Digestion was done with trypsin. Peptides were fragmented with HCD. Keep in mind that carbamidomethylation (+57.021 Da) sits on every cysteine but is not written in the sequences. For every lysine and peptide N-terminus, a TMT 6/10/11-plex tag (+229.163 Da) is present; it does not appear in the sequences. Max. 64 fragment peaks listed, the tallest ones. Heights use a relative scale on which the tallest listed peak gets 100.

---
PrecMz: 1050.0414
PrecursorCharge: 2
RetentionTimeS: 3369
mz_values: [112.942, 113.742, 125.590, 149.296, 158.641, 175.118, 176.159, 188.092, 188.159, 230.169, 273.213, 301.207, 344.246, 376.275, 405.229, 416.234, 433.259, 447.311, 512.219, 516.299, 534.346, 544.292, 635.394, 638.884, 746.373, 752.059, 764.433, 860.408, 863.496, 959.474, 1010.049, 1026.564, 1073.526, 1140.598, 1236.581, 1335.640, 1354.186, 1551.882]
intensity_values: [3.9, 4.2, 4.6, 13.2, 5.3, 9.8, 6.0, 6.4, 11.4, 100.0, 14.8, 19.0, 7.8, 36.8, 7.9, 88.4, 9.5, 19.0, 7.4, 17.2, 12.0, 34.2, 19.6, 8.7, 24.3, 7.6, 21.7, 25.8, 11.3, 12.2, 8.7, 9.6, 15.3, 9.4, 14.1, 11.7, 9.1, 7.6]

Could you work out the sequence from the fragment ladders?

A neutral mass of 2098.068 Da follows from the precursor at m/z 1050.0414 with charge 2+.

y-ion series, C-terminus onward, starting at 19.018 (water plus a proton):
y1 376.275: +357.257 = K(+229.16)
y2 447.311: +71.036 = A
y3 534.346: +87.035 = S
y4 635.394: +101.048 = T
y5 764.433: +129.039 = E
y6 863.496: +99.063 = V
y7 1026.564: +163.068 = Y
y8 1140.598: +114.034 = N
Last y ion to whole peptide (MH+): 958.48 = an unread stretch

b series (read from the N-terminus; start 1.007, a proton):
b1 301.207: +300.200 = A with the terminal +229.16
b2 416.234: +115.027 = D
b3 544.292: +128.058 = Q
b? 746.373: +202.081 = a gap that fits A + M, or T + T (order open)
b? 860.408: +114.035 = N
b? 959.474: +99.066 = V
b? 1073.526: +114.052 = N
b? 1236.581: +163.055 = Y
b? 1335.640: +99.059 = V

From these steps alone: ADQ(202.081 Da)NVNYVETSAK.

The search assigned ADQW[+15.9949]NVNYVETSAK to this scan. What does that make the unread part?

- W[+15.9949]: calculated 202.074, observed 202.081
The peptide's calculated mass is 2098.074 Da.

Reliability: 90%
Identified fragments: 376.275 -> y1; 447.311 -> y2; 534.346 -> y3; 635.394 -> y4; 764.433 -> y5; 863.496 -> y6; 1026.564 -> y7; 1140.598 -> y8; 301.207 -> b1; 416.234 -> b2; 544.292 -> b3; 746.373 -> b4; 860.408 -> b5; 959.474 -> b6; 1073.526 -> b7; 1236.581 -> b8; 1335.640 -> b9; 273.213 -> a1; 516.299 -> a3; 230.169 -> whole tag